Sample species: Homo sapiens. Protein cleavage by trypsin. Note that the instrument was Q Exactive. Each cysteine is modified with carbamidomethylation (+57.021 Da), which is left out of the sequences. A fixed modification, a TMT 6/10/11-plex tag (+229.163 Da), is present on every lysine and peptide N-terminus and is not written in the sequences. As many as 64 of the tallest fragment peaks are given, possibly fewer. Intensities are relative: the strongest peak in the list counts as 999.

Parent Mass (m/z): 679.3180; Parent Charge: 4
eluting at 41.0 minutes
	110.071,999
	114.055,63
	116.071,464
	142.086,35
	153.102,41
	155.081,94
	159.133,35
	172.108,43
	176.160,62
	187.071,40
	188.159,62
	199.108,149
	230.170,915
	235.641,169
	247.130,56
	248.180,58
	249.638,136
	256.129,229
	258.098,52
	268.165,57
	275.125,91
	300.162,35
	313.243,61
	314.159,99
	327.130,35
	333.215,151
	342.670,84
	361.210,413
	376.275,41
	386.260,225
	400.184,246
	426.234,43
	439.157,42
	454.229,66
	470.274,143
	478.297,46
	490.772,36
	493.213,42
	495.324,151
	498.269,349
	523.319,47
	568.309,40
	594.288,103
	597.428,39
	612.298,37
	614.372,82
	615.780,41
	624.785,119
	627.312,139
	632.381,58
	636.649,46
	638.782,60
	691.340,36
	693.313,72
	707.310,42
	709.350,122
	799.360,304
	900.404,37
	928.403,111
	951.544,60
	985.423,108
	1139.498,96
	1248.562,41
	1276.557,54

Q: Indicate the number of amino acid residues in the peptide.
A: Number of residues: 21.

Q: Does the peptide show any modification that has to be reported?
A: Yes, phosphorylation on T20.

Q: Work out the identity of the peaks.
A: {"110.07": "H immonium", "116.07": "y1", "155.08": "int(GP)", "187.07": "int(EG)", "199.11": "y2-H3PO4", "230.17": "intact tag", "247.13": "int(HH-CO)", "249.64": "b2²⁺", "256.13": "y3-H3PO4", "268.17": "int(PGL)", "275.13": "int(HH)", "314.16": "b3²⁺", "333.22": "a1", "342.67": "b4²⁺", "361.21": "b1", "400.18": "b5²⁺", "439.16": "int(HEGD)", "454.23": "int(PGLGE)", "470.27": "a2", "493.21": "b7²⁺", "495.32": "int(HK)", "498.27": "b2", "612.30": "y7-H3PO4", "627.31": "b3", "632.38": "int(HHK)", "636.65": "b13³⁺", "638.78": "b10²⁺", "707.31": "b11²⁺", "709.35": "y8-H3PO4", "799.36": "b5", "900.40": "a6", "928.40": "b6", "985.42": "b7", "1139.50": "b9", "1248.56": "a10", "1276.56": "b10"}

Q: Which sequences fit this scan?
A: MHEGDEGPGHHHKPGLGEGT(ph)P (prob. 0.99)

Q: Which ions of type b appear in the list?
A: b1, b2, b3, b4, b5, b6, b7, b9, b10, b11 and b13.